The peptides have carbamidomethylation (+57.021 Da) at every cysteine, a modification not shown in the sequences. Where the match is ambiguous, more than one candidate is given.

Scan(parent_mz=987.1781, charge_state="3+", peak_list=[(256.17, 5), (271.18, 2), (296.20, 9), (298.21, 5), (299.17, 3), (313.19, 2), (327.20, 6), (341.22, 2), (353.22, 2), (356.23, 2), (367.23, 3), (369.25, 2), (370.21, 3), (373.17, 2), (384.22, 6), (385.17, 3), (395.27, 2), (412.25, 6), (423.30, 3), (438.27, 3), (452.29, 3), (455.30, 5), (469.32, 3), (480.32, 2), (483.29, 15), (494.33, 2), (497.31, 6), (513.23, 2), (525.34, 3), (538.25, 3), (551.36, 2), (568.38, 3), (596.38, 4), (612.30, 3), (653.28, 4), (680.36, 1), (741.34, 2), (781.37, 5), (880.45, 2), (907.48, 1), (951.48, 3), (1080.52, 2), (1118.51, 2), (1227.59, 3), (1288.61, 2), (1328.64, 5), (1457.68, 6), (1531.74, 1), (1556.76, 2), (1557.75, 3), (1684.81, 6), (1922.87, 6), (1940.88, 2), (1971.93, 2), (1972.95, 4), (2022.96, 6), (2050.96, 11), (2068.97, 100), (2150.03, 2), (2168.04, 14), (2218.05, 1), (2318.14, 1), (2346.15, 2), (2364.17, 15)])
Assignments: internal AIA 256.17; internal VPV 296.20; b3 298.21; internal AAGV 299.17; internal IAAG 313.19; internal AIAA 327.20; internal GVPV 353.22; b4 369.25; y3-H2O 373.17; internal PGTE 385.17; internal VPVV 395.27; a6 469.32; b6 497.31; internal PGTEGA 513.23; y4 538.25; a7 568.38; b7 596.38; y5 653.28; y6 781.37; y7 880.45; y8 951.48; y9 1080.52; y10 1227.59; y11 1328.64; y12 1457.68; y13 1556.76; y13 iso1 1557.75; y15 1684.81; y18 1971.93; y19-H2O 2050.96; y19 2068.97; y20-H2O 2150.03; y20 2168.04; y22-H2O 2346.15; y22 2364.17
Best hit: LAIAAGVPVVPGTEGAVETFEAVKDFT(+27.99)DK - high, 85%
Chemical formula: C134H211N31O44 | Mass error: -3.4 ppm | Explained intensity: 72% | Bonds covered: 18 of 28 | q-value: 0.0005 | From protein: Pyruvate carboxylase (SMACR_05967, A0A8S8ZUM7) | Taxon: Sordaria macrospora | Residues the ladder does not order: L1-I3, A5-G6, P8-V9, G12-E14, G15-A16, F26-K29

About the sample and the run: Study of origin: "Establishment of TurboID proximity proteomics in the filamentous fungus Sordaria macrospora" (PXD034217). Sample from Sordaria macrospora. Conditions of this sample: material: mycelium; medium: Sordaria Westergaard's medium with 50 nM biotin and 40 mg/L arginine; time: 4 days growth; treatment: biotin boost 10 µM, 30 min; extract: biotin affinity purification (Strep-Tactin). Proteins were proteolysed with trypsin. The measurements were made on Q Exactive HF. Processing: isotope clusters collapsed and converted to charge 1; other peaks left as measured.